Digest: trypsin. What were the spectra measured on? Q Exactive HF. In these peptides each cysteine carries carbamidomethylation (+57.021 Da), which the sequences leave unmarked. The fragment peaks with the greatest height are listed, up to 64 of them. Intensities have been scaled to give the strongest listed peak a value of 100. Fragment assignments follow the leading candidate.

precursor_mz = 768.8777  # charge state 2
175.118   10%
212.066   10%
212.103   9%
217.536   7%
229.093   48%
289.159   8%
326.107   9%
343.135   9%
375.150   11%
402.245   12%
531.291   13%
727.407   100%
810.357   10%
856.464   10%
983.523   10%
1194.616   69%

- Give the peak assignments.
  175.12	y1 +R
289.16	y2 +N
402.25	y3 +L
531.29	y4 +E
727.41	y6 +PV
983.52	y8 +QQ
1194.62	y10 +PN
229.09	b2 +NN
343.14	b3 +N
212.07	b2-NH3
326.11	b3-NH3
212.10	int NP

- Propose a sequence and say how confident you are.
  NNNPNQQPVELNR
Estimated probability: 0.99

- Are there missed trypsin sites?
  No, none.

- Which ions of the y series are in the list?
  y1, y2, y3, y4, y6, y8 and y10.

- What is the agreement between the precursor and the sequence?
  That is an error of -2.1 ppm, since the calculated m/z is 768.8793.